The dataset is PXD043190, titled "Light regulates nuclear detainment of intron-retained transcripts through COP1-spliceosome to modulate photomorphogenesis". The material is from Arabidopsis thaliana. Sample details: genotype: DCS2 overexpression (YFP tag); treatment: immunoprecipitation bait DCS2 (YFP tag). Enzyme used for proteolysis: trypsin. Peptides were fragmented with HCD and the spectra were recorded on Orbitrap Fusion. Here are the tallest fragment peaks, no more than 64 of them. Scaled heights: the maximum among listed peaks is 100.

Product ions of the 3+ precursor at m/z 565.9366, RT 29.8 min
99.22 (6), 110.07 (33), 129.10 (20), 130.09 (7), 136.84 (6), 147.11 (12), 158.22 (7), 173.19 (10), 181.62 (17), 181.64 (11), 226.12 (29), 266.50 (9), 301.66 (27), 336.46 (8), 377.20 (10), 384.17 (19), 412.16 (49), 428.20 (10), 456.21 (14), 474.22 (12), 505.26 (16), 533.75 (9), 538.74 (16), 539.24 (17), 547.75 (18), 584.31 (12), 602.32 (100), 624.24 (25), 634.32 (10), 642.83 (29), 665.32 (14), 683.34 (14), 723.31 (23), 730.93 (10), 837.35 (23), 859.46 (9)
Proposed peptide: (pyro)-QYHPDVNKEPGATEK (high)
Elemental formula: C74H110N20O26
Monoisotopic mass: 1694.7900 Da
Precursor error: -1.2 ppm
Intensity explained: 82%
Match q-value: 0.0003
Order taken from the database: Q1-H3, P4-D5, K8-E9, G11-A12, T13-E14
What each peak is: immonium H (110.07), y1-H2O (129.10), y1-NH3 (130.09), y1 (147.11), internal PGA (226.12), y6 2+ (301.66), y3 (377.20), a3 (384.17), b3 (412.16), internal PGATE (456.21), b8-H2O 2+ (474.22), y5 (505.26), b9-H2O 2+ (538.74), b9-NH3 2+ (539.24), b9 2+ (547.75), y6-H2O (584.31), y6 (602.32), b5 (624.24), y12-NH3 2+ (634.32), y12 2+ (642.83), internal PDVNKE (683.34), b6 (723.31), b7 (837.35), y8 (859.46)